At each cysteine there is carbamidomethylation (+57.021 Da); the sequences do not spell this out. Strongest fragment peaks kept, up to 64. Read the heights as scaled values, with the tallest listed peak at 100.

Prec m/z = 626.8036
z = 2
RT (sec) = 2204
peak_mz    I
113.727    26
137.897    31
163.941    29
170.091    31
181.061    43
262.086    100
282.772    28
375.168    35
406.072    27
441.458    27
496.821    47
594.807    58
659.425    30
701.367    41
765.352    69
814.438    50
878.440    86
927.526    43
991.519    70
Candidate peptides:
* NM[+15.9949]LLDM[+15.9949]NNKK (high)
Elemental formula: C50H89N15O18S2
Monoisotopic mass: 1251.5951 Da
Precursor error: -2.0 ppm
Explained intensity: 59%
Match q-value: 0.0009
Source protein: Small ribosomal subunit protein uS3m (VAR1, P02381)
Taxon: Saccharomyces cerevisiae
Observed mass: 1251.593 Da
Stretches of unproven order: N1-M2, D5-K10
Explained peaks: b2 (262.086) | y7 (878.440) | y8 (991.519) | y6 (765.352) | parent-CH4SO++ (594.807) | y7-CH4SO (814.438) | y8-CH4SO (927.526) | b3 (375.168)

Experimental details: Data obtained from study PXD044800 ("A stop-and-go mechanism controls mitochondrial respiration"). The sample derives from Saccharomyces cerevisiae. For digestion, trypsin was used. The instrument used was Orbitrap Exploris 480.